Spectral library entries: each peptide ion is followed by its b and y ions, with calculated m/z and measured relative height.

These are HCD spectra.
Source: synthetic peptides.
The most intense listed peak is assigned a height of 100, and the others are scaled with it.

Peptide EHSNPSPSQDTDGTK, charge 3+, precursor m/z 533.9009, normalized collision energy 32
peak_mz: 147.113; h: 4; label: y1 / peak_mz: 234.596; h: 1; label: b4++ / peak_mz: 248.160; h: 2; label: y2 / peak_mz: 267.109; h: 22; label: b2 / peak_mz: 283.122; h: 5; label: b5++ / peak_mz: 305.182; h: 19; label: y3 / peak_mz: 326.638; h: 5; label: b6++ / peak_mz: 354.141; h: 7; label: b3 /
peak_mz: 375.164; h: 2; label: b7++ / peak_mz: 382.675; h: 1; label: y7++ / peak_mz: 420.209; h: 7; label: y4 / peak_mz: 468.184; h: 91; label: b4 / peak_mz: 474.717; h: 45; label: y9++ / peak_mz: 521.257; h: 20; label: y5 / peak_mz: 565.237; h: 5; label: b5 / peak_mz: 636.284; h: 23; label: y6 /
peak_mz: 652.269; h: 21; label: b6 / peak_mz: 764.342; h: 14; label: y7 / peak_mz: 836.353; h: 1; label: b8 / peak_mz: 851.374; h: 31; label: y8 / peak_mz: 948.427; h: 100; label: y9

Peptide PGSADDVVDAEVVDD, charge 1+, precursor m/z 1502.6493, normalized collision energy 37
peak_mz: 155.081; h: 16; label: b2 / peak_mz: 242.114; h: 28; label: b3 / peak_mz: 313.151; h: 10; label: b4 / peak_mz: 428.178; h: 100; label: b5 / peak_mz: 543.205; h: 78; label: b6 / peak_mz: 642.273; h: 21; label: b7 / peak_mz: 741.341; h: 12; label: b8

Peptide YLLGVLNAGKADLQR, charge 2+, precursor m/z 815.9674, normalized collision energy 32
peak_mz: 175.119; h: 13; label: y1 / peak_mz: 277.155; h: 68; label: b2 / peak_mz: 303.178; h: 5; label: y2 / peak_mz: 390.239; h: 9; label: b3 / peak_mz: 394.225; h: 1; label: y7++ / peak_mz: 416.262; h: 40; label: y3 / peak_mz: 429.743; h: 3; label: y8++ / peak_mz: 447.260; h: 25; label: b4 /
peak_mz: 486.765; h: 10; label: y9++ / peak_mz: 531.289; h: 12; label: y4 / peak_mz: 543.307; h: 27; label: y10++ / peak_mz: 546.329; h: 22; label: b5 / peak_mz: 592.841; h: 11; label: y11++ / peak_mz: 602.326; h: 24; label: y5 / peak_mz: 621.352; h: 42; label: y12++ / peak_mz: 659.413; h: 5; label: b6 /
peak_mz: 677.894; h: 84; label: y13++ / peak_mz: 730.421; h: 9; label: y6 / peak_mz: 734.436; h: 14; label: y14++ / peak_mz: 773.456; h: 2; label: b7 / peak_mz: 787.442; h: 57; label: y7 / peak_mz: 844.493; h: 5; label: b8 / peak_mz: 858.479; h: 43; label: y8 / peak_mz: 972.522; h: 83; label: y9 /
peak_mz: 1085.606; h: 100; label: y10 / peak_mz: 1100.646; h: 1; label: b11 / peak_mz: 1184.675; h: 15; label: y11 / peak_mz: 1215.673; h: 6; label: b12 / peak_mz: 1241.696; h: 56; label: y12 / peak_mz: 1354.780; h: 28; label: y13

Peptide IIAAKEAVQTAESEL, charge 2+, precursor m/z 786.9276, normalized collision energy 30
peak_mz: 132.102; h: 11; label: y1 / peak_mz: 227.175; h: 100; label: b2 / peak_mz: 261.145; h: 15; label: y2 / peak_mz: 298.213; h: 39; label: b3 / peak_mz: 348.177; h: 32; label: y3 / peak_mz: 369.250; h: 17; label: b4 / peak_mz: 462.779; h: 14; label: b9++ / peak_mz: 477.219; h: 11; label: y4 /
peak_mz: 497.345; h: 9; label: b5 / peak_mz: 513.303; h: 27; label: b10++ / peak_mz: 548.256; h: 6; label: y5 / peak_mz: 548.822; h: 8; label: b11++ / peak_mz: 613.343; h: 7; label: b12++ / peak_mz: 626.387; h: 18; label: b6 / peak_mz: 649.304; h: 6; label: y6 / peak_mz: 656.859; h: 3; label: b13++ /
peak_mz: 697.424; h: 37; label: b7 / peak_mz: 777.362; h: 9; label: y7 / peak_mz: 796.493; h: 51; label: b8 / peak_mz: 876.431; h: 2; label: y8 / peak_mz: 924.551; h: 27; label: b9 / peak_mz: 1025.599; h: 13; label: b10 / peak_mz: 1096.636; h: 14; label: b11 / peak_mz: 1204.606; h: 4; label: y11 /
peak_mz: 1225.679; h: 13; label: b12 / peak_mz: 1275.643; h: 4; label: y12 / peak_mz: 1312.711; h: 4; label: b13 / peak_mz: 1346.680; h: 13; label: y13 / peak_mz: 1441.753; h: 1; label: b14

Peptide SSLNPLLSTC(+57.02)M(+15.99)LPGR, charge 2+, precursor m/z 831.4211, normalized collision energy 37
peak_mz: 175.071; h: 19; label: b2 / peak_mz: 175.119; h: 18; label: y1 / peak_mz: 232.140; h: 6; label: y2 / peak_mz: 288.155; h: 13; label: b3 / peak_mz: 329.193; h: 78; label: y3 / peak_mz: 402.198; h: 18; label: b4 / peak_mz: 442.277; h: 18; label: y4 / peak_mz: 499.251; h: 9; label: b5 /
peak_mz: 589.313; h: 8; label: y5 / peak_mz: 612.335; h: 8; label: b6 / peak_mz: 630.826; h: 9; label: y11++ / peak_mz: 725.419; h: 2; label: b7 / peak_mz: 749.343; h: 14; label: y6 / peak_mz: 850.391; h: 24; label: y7 / peak_mz: 937.423; h: 100; label: y8 / peak_mz: 1050.507; h: 58; label: y9 /
peak_mz: 1163.591; h: 15; label: y10 / peak_mz: 1260.644; h: 48; label: y11 / peak_mz: 1374.687; h: 2; label: y12

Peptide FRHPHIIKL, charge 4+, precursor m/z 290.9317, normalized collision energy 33
peak_mz: 132.102; h: 15; label: y1 / peak_mz: 221.121; h: 7; label: b3++ / peak_mz: 260.197; h: 62; label: y2 / peak_mz: 304.177; h: 100; label: b2 / peak_mz: 338.177; h: 50; label: b5++ / peak_mz: 373.281; h: 17; label: y3 / peak_mz: 394.719; h: 10; label: b6++ / peak_mz: 441.236; h: 86; label: b3 /
peak_mz: 538.288; h: 11; label: b4 / peak_mz: 675.347; h: 36; label: b5

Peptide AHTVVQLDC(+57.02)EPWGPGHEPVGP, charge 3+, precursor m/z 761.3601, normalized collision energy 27
peak_mz: 116.071; h: 41; label: y1 / peak_mz: 173.092; h: 100; label: y2 / peak_mz: 209.103; h: 17; label: b2 / peak_mz: 272.160; h: 3; label: y3 / peak_mz: 310.151; h: 12; label: b3 / peak_mz: 318.677; h: 5; label: b6++ / peak_mz: 369.213; h: 12; label: y4 / peak_mz: 375.219; h: 3; label: b7++ /
peak_mz: 395.198; h: 6; label: y8++ / peak_mz: 409.219; h: 14; label: b4 / peak_mz: 423.709; h: 5; label: y9++ / peak_mz: 432.732; h: 5; label: b8++ / peak_mz: 498.256; h: 2; label: y5 / peak_mz: 508.288; h: 24; label: b5 / peak_mz: 512.748; h: 3; label: b9++ / peak_mz: 565.275; h: 34; label: y11++ /
peak_mz: 577.269; h: 2; label: b10++ / peak_mz: 625.795; h: 3; label: b11++ / peak_mz: 636.346; h: 25; label: b6 / peak_mz: 692.336; h: 3; label: y7 / peak_mz: 709.812; h: 3; label: y13++ / peak_mz: 747.346; h: 5; label: b13++ / peak_mz: 749.430; h: 17; label: b7 / peak_mz: 789.389; h: 24; label: y8 /
peak_mz: 846.410; h: 30; label: y9 / peak_mz: 864.457; h: 23; label: b8 / peak_mz: 957.434; h: 32; label: b17++ / peak_mz: 1005.960; h: 7; label: b18++ / peak_mz: 1024.488; h: 10; label: b9 / peak_mz: 1032.490; h: 11; label: y10 / peak_mz: 1055.494; h: 44; label: b19++ / peak_mz: 1084.005; h: 16; label: b20++ /
peak_mz: 1129.542; h: 33; label: y11 / peak_mz: 1153.531; h: 38; label: b10 / peak_mz: 1258.585; h: 4; label: y12 / peak_mz: 1418.616; h: 2; label: y13 / peak_mz: 1436.663; h: 6; label: b12 / peak_mz: 1493.684; h: 5; label: b13

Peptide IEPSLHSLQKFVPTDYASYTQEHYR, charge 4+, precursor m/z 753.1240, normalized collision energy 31
peak_mz: 175.119; h: 39; label: y1 / peak_mz: 238.124; h: 8; label: y3++ / peak_mz: 243.134; h: 63; label: b2 / peak_mz: 338.182; h: 15; label: y2 / peak_mz: 475.241; h: 22; label: y3 / peak_mz: 498.730; h: 12; label: y7++ / peak_mz: 544.243; h: 26; label: y13+++ / peak_mz: 577.765; h: 13; label: y9++ /
peak_mz: 604.284; h: 27; label: y4 / peak_mz: 659.297; h: 9; label: y10++ / peak_mz: 716.810; h: 6; label: y11++ / peak_mz: 726.369; h: 11; label: b19+++ / peak_mz: 732.342; h: 35; label: y5 / peak_mz: 749.367; h: 8; label: y18+++ / peak_mz: 764.394; h: 16; label: b7 / peak_mz: 767.334; h: 15; label: y12++ /
peak_mz: 815.860; h: 100; label: y13++ / peak_mz: 833.390; h: 54; label: y6 / peak_mz: 865.394; h: 17; label: y14++ / peak_mz: 891.438; h: 15; label: b23+++ / peak_mz: 923.121; h: 14; label: y23+++ / peak_mz: 996.453; h: 31; label: y7 / peak_mz: 1005.536; h: 8; label: b9 / peak_mz: 1083.485; h: 45; label: y8 /
peak_mz: 1154.522; h: 30; label: y9 / peak_mz: 1317.586; h: 15; label: y10 / peak_mz: 1432.613; h: 8; label: y11 / peak_mz: 1630.713; h: 20; label: y13

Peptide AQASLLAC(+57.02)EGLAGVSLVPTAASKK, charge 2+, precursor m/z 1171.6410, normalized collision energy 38
peak_mz: 147.113; h: 4; label: y1 / peak_mz: 200.103; h: 37; label: b2 / peak_mz: 271.140; h: 17; label: b3 / peak_mz: 275.208; h: 6; label: y2 / peak_mz: 358.172; h: 9; label: b4 / peak_mz: 362.240; h: 13; label: y3 / peak_mz: 433.277; h: 10; label: y4 / peak_mz: 471.256; h: 8; label: b5 /
peak_mz: 504.314; h: 11; label: y5 / peak_mz: 584.340; h: 6; label: b6 / peak_mz: 605.362; h: 3; label: y6 / peak_mz: 655.377; h: 6; label: b7 / peak_mz: 702.414; h: 100; label: y7 / peak_mz: 801.483; h: 11; label: y8 / peak_mz: 815.408; h: 2; label: b8 / peak_mz: 914.567; h: 3; label: y9 /
peak_mz: 1001.599; h: 7; label: y10 / peak_mz: 1157.689; h: 8; label: y12 / peak_mz: 1228.726; h: 5; label: y13 / peak_mz: 1398.832; h: 3; label: y15

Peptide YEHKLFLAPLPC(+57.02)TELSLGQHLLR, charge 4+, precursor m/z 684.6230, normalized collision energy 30
peak_mz: 175.119; h: 5; label: y1 / peak_mz: 269.677; h: 1; label: y4++ / peak_mz: 288.203; h: 4; label: y2 / peak_mz: 293.113; h: 2; label: b2 / peak_mz: 362.217; h: 2; label: y6++ / peak_mz: 401.287; h: 3; label: y3 / peak_mz: 418.759; h: 2; label: y7++ / peak_mz: 430.172; h: 4; label: b3 /
peak_mz: 462.275; h: 2; label: y8++ / peak_mz: 466.255; h: 3; label: b7++ / peak_mz: 501.774; h: 15; label: b8++ / peak_mz: 508.605; h: 48; label: y13+++ / peak_mz: 518.817; h: 3; label: y9++ / peak_mz: 538.346; h: 6; label: y4 / peak_mz: 546.299; h: 2; label: y14+++ / peak_mz: 550.300; h: 23; label: b9++ /
peak_mz: 558.267; h: 2; label: b4 / peak_mz: 578.650; h: 8; label: y15+++ / peak_mz: 583.338; h: 2; label: y10++ / peak_mz: 602.329; h: 2; label: y16+++ / peak_mz: 606.842; h: 15; label: b10++ / peak_mz: 633.862; h: 5; label: y11++ / peak_mz: 655.369; h: 1; label: b11++ / peak_mz: 666.405; h: 5; label: y5 /
peak_mz: 713.877; h: 8; label: y12++ / peak_mz: 723.426; h: 16; label: y6 / peak_mz: 733.382; h: 1; label: b19+++ / peak_mz: 735.384; h: 2; label: b12++ / peak_mz: 762.404; h: 100; label: y13++ / peak_mz: 769.440; h: 1; label: y20+++ / peak_mz: 818.420; h: 4; label: b6 / peak_mz: 818.946; h: 7; label: y14++ /
peak_mz: 836.510; h: 5; label: y7 / peak_mz: 850.429; h: 1; label: b14++ / peak_mz: 867.472; h: 16; label: y15++ / peak_mz: 902.991; h: 3; label: y16++ / peak_mz: 923.542; h: 13; label: y8 / peak_mz: 931.504; h: 6; label: b7 / peak_mz: 1002.541; h: 16; label: b8 / peak_mz: 1036.626; h: 6; label: y9 /
peak_mz: 1099.569; h: 2; label: b19++ / peak_mz: 1099.594; h: 2; label: b9 / peak_mz: 1165.669; h: 4; label: y10 / peak_mz: 1212.678; h: 6; label: b10 / peak_mz: 1266.716; h: 6; label: y11 / peak_mz: 1523.800; h: 2; label: y13

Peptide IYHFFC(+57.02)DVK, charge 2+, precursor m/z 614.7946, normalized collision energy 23
peak_mz: 147.113; h: 6; label: y1 / peak_mz: 246.181; h: 33; label: y2 / peak_mz: 277.155; h: 6; label: b2 / peak_mz: 361.208; h: 1; label: y3 / peak_mz: 414.214; h: 23; label: b3 / peak_mz: 476.721; h: 100; label: y7++ / peak_mz: 492.208; h: 1; label: b7++ / peak_mz: 521.239; h: 3; label: y4 /
peak_mz: 541.742; h: 1; label: b8++ / peak_mz: 558.253; h: 26; label: y8++ / peak_mz: 561.282; h: 6; label: b4 / peak_mz: 668.307; h: 11; label: y5 / peak_mz: 708.350; h: 2; label: b5 / peak_mz: 815.376; h: 28; label: y6 / peak_mz: 868.381; h: 1; label: b6 / peak_mz: 952.435; h: 24; label: y7 /
peak_mz: 983.408; h: 30; label: b7 / peak_mz: 1082.476; h: 8; label: b8 / peak_mz: 1115.498; h: 2; label: y8

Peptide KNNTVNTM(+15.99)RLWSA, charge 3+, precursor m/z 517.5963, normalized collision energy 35
peak_mz: 177.087; h: 100; label: y2 / peak_mz: 229.622; h: 1; label: b4++ / peak_mz: 243.145; h: 9; label: b2 / peak_mz: 279.156; h: 2; label: b5++ / peak_mz: 357.188; h: 6; label: b3 / peak_mz: 363.166; h: 5; label: y3 / peak_mz: 386.701; h: 4; label: b7++ / peak_mz: 440.721; h: 2; label: y7++ /
peak_mz: 458.236; h: 41; label: b4 / peak_mz: 476.250; h: 3; label: y4 / peak_mz: 538.269; h: 20; label: b9++ / peak_mz: 557.304; h: 16; label: b5 / peak_mz: 594.811; h: 16; label: b10++ / peak_mz: 632.352; h: 11; label: y5 / peak_mz: 671.347; h: 9; label: b6 / peak_mz: 687.851; h: 6; label: b11++ /
peak_mz: 731.367; h: 6; label: b12++ / peak_mz: 772.395; h: 3; label: b7 / peak_mz: 779.387; h: 7; label: y6 / peak_mz: 880.435; h: 7; label: y7 / peak_mz: 994.477; h: 10; label: y8

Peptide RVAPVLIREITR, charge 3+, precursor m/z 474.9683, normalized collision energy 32
peak_mz: 175.119; h: 73; label: y1 / peak_mz: 212.637; h: 9; label: b4++ / peak_mz: 256.177; h: 3; label: b2 / peak_mz: 262.171; h: 2; label: b5++ / peak_mz: 276.167; h: 9; label: y2 / peak_mz: 318.713; h: 3; label: b6++ / peak_mz: 327.214; h: 60; label: b3 / peak_mz: 337.701; h: 4; label: y5++ /
peak_mz: 375.255; h: 1; label: b7++ / peak_mz: 389.251; h: 23; label: y3 / peak_mz: 394.243; h: 7; label: y6++ / peak_mz: 424.267; h: 4; label: b4 / peak_mz: 450.785; h: 5; label: y7++ / peak_mz: 453.306; h: 21; label: b8++ / peak_mz: 517.827; h: 35; label: b9++ / peak_mz: 518.293; h: 42; label: y4 /
peak_mz: 523.335; h: 85; label: b5 / peak_mz: 548.846; h: 36; label: y9++ / peak_mz: 574.369; h: 23; label: b10++ / peak_mz: 584.364; h: 71; label: y10++ / peak_mz: 624.893; h: 42; label: b11++ / peak_mz: 633.898; h: 100; label: y11++ / peak_mz: 636.419; h: 53; label: b6 / peak_mz: 749.503; h: 5; label: b7 /
peak_mz: 1096.684; h: 1; label: y9

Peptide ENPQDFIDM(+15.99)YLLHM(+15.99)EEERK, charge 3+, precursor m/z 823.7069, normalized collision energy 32
peak_mz: 147.113; h: 17; label: y1 / peak_mz: 244.093; h: 50; label: b2 / peak_mz: 303.214; h: 18; label: y2 / peak_mz: 341.146; h: 100; label: b3 / peak_mz: 432.257; h: 23; label: y3 / peak_mz: 487.722; h: 34; label: y7++ / peak_mz: 544.264; h: 6; label: y8++ / peak_mz: 561.299; h: 16; label: y4 /
peak_mz: 690.342; h: 22; label: y5 / peak_mz: 755.855; h: 7; label: y11++ / peak_mz: 813.369; h: 53; label: y12++ / peak_mz: 837.377; h: 29; label: y6 / peak_mz: 869.911; h: 29; label: y13++ / peak_mz: 943.445; h: 44; label: y14++ / peak_mz: 974.436; h: 57; label: y7 / peak_mz: 1000.958; h: 67; label: y15++ /
peak_mz: 1064.988; h: 18; label: y16++ / peak_mz: 1087.520; h: 20; label: y8 / peak_mz: 1113.514; h: 44; label: y17++